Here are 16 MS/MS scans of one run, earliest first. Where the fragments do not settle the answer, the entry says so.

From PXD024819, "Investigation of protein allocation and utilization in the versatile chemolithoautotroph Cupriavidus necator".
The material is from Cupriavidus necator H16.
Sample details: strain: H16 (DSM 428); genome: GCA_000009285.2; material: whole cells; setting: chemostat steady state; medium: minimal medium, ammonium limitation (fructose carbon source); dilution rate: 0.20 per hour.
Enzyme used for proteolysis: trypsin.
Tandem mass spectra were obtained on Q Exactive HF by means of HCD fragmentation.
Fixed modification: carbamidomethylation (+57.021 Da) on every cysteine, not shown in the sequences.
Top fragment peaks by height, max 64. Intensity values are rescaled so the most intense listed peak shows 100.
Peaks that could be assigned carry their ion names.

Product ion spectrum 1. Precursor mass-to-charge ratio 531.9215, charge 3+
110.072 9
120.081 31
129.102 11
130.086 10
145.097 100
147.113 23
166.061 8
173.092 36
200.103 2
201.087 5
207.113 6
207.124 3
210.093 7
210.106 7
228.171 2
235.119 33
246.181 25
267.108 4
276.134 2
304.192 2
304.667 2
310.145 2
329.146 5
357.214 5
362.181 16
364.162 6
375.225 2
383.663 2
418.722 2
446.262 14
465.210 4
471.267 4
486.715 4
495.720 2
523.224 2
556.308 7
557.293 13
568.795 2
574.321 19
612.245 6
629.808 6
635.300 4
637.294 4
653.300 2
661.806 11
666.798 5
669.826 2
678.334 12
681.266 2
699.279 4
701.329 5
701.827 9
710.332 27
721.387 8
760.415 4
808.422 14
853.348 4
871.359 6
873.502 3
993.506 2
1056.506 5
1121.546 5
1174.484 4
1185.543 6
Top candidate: no confident match

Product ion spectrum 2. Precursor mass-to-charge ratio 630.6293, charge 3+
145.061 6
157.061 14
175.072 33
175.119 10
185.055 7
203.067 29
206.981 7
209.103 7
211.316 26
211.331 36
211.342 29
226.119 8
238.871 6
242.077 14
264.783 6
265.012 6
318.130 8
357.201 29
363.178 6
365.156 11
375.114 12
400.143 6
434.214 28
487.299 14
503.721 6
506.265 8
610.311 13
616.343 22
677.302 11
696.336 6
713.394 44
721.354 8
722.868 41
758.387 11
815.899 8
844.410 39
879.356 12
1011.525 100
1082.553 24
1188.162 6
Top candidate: none found

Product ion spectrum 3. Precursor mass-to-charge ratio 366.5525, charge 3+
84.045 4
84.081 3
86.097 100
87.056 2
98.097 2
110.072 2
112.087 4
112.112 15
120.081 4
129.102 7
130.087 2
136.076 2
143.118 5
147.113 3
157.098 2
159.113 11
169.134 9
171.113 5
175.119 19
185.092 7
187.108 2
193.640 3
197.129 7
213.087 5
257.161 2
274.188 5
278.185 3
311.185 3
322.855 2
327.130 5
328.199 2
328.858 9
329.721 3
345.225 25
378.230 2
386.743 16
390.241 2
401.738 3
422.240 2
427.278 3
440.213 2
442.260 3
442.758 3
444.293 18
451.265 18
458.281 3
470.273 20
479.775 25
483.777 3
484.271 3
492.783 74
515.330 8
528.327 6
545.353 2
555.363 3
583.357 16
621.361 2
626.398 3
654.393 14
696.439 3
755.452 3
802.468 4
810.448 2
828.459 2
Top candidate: unidentified
Seems to contain ions of: IRAEIAVAVR/3 at m/z 366.56, with y1+ 175.119, y2+ 274.188, y3+ 345.225, y4+ 444.293, b4+ 470.273, y5+ 515.330, b5+ 583.357, b6+ 654.393

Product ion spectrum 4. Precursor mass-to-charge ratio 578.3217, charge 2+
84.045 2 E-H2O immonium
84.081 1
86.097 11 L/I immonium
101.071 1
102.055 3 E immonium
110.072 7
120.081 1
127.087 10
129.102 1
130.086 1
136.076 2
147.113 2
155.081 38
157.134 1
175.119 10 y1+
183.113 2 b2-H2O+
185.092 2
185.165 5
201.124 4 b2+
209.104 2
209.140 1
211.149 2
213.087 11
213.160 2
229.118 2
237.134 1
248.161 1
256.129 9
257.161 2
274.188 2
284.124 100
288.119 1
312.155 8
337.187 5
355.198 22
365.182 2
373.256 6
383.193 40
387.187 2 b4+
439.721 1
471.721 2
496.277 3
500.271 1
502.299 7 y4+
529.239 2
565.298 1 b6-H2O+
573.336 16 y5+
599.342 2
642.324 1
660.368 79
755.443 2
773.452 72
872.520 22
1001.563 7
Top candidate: VTGEVPADVLR
Confidence in the match: possible, 60%
Close rivals: something unlisted (possible, 40%)

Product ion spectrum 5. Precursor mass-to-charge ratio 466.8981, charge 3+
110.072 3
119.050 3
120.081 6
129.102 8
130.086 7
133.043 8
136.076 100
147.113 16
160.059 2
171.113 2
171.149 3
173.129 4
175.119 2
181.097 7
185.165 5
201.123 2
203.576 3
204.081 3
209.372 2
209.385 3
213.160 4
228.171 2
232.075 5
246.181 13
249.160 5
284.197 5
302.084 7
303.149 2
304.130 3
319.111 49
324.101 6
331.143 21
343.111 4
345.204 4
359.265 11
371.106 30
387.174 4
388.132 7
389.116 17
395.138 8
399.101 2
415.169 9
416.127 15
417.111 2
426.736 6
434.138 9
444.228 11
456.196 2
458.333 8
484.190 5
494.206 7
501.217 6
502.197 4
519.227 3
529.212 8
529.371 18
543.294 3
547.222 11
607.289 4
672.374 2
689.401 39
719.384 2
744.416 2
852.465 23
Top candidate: no reliable match

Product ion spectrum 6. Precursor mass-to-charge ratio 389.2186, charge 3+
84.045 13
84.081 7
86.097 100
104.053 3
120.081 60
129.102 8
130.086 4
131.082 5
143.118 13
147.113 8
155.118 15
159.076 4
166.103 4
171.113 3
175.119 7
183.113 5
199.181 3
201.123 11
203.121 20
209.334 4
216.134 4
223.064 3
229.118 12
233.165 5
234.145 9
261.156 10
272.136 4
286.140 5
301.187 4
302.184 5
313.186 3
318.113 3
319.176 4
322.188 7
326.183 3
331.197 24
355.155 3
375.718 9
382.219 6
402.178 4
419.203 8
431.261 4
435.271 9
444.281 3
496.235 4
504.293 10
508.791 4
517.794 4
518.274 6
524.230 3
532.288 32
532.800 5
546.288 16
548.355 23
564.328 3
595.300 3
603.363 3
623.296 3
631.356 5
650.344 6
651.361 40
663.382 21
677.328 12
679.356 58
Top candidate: no peptide assigned

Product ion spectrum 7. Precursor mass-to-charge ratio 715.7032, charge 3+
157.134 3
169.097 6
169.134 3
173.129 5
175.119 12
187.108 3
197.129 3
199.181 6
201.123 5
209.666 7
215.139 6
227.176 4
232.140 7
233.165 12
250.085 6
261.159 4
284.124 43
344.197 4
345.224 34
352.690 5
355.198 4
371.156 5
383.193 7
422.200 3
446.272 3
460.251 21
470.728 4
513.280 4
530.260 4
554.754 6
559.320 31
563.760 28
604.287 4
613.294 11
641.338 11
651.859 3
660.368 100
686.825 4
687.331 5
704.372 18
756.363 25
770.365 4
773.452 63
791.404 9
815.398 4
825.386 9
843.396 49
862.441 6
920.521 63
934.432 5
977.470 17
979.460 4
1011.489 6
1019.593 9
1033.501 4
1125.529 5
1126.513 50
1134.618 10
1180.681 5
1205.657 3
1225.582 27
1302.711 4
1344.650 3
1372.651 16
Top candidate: none found

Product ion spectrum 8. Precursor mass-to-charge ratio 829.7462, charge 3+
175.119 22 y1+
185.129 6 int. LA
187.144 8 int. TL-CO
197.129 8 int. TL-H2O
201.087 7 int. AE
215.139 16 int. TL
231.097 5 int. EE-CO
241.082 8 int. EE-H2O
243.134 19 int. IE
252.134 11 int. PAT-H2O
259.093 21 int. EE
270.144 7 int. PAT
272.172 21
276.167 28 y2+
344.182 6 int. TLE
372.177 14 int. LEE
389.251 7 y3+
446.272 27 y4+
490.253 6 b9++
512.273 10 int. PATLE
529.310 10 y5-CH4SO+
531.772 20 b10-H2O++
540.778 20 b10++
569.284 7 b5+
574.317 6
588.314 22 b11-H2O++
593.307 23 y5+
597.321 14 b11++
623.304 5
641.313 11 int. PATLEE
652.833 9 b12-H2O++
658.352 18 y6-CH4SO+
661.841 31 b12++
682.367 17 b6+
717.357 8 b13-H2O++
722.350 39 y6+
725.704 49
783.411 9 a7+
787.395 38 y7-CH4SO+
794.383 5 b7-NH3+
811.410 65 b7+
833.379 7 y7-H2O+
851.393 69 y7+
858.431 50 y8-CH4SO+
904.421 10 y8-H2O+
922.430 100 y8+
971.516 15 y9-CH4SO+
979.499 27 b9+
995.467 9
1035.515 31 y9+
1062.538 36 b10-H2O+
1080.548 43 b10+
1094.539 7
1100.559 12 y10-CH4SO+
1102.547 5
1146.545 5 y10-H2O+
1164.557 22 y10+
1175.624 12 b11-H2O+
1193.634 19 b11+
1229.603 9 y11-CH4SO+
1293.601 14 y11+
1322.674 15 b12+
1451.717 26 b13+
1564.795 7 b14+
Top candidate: FGLNHIEPATLEELAEEM[+15.9949]GLTR via the M+1 peak
Confidence in the match: probable, 90%
Close rivals: none
Modifications: oxidation on M18; Monoisotopic mass: 2485.2159 Da; Backbone bonds with an ion: 16 of 21

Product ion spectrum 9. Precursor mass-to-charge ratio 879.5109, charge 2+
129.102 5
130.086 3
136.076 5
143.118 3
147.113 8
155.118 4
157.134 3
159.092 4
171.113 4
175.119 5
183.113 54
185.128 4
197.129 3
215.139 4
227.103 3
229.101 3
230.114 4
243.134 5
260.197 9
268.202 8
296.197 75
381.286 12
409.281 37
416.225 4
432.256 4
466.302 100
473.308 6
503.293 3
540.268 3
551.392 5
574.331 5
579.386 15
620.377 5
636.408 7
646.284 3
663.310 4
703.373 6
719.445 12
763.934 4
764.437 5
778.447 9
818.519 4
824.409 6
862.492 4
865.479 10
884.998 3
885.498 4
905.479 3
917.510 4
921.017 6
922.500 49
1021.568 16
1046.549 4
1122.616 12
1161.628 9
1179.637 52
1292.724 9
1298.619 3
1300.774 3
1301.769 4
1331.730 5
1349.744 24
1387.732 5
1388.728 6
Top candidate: not identified

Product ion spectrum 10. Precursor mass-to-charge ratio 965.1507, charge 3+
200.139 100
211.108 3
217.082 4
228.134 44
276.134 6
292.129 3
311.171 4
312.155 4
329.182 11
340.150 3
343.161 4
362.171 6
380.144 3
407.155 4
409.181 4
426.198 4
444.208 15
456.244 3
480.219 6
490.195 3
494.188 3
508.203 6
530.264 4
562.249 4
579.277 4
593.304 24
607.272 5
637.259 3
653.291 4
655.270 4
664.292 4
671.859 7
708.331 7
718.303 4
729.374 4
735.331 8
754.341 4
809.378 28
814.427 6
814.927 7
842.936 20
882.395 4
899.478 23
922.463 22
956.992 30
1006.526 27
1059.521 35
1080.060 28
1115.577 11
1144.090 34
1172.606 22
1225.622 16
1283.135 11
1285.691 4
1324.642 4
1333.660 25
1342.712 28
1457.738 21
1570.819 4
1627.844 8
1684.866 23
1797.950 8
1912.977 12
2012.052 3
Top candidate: unknown

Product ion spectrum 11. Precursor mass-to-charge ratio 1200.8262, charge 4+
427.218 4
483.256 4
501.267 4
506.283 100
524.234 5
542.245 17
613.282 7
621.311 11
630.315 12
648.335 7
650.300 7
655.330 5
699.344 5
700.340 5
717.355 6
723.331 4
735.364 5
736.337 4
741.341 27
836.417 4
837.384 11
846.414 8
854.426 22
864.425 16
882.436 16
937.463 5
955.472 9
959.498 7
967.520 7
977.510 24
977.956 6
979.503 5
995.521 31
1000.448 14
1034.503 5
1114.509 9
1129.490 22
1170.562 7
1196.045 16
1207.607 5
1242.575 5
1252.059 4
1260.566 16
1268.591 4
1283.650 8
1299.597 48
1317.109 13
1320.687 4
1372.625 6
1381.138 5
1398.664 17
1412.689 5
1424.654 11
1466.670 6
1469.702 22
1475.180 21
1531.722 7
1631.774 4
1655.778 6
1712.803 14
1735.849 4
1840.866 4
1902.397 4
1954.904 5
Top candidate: none found

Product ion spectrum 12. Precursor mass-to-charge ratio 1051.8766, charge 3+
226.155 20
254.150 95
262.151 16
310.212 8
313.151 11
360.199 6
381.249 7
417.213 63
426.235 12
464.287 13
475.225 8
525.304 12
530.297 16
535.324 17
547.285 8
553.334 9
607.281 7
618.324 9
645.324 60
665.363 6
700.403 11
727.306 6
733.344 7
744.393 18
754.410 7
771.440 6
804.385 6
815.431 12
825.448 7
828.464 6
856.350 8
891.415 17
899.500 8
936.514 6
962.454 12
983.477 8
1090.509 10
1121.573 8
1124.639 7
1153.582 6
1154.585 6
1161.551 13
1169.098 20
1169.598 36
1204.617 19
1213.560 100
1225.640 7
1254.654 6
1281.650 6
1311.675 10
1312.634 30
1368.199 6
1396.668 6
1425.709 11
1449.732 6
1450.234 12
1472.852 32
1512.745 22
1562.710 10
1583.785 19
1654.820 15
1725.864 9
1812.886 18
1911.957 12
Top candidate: unknown

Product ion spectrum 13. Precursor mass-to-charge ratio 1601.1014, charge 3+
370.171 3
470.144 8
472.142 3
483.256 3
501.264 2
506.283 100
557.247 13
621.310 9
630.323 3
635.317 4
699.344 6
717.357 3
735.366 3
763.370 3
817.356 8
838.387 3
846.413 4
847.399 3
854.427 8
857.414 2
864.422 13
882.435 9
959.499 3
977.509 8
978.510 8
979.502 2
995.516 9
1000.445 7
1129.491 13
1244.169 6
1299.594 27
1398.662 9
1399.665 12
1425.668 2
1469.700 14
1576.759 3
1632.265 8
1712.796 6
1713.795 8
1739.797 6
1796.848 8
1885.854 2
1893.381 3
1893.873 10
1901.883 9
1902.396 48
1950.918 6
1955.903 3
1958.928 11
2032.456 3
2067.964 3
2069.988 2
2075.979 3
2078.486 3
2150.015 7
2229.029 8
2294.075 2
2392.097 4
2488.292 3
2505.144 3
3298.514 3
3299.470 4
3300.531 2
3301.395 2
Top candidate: unidentified

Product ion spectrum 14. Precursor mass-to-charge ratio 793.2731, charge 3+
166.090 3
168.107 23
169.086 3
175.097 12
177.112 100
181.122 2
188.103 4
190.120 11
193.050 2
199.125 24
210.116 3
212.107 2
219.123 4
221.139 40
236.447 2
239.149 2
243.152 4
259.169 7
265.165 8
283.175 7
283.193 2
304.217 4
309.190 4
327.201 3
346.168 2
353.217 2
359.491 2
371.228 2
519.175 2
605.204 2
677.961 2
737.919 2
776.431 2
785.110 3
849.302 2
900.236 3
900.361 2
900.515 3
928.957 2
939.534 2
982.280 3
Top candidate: unknown

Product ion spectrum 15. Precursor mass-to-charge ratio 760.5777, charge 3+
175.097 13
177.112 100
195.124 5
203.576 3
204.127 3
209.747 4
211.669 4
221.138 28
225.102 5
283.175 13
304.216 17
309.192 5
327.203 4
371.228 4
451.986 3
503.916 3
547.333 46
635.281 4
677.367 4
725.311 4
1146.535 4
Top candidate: no reliable match

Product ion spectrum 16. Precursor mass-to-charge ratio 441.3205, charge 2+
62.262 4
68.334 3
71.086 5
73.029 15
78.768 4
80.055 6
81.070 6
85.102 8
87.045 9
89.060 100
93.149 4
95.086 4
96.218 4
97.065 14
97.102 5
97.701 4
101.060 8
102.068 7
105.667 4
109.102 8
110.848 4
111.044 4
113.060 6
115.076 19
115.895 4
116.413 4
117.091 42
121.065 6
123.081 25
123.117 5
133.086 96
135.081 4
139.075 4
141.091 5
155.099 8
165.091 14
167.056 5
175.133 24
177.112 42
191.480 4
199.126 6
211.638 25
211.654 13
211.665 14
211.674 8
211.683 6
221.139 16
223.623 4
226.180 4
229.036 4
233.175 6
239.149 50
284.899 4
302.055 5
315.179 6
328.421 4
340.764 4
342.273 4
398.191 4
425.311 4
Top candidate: unknown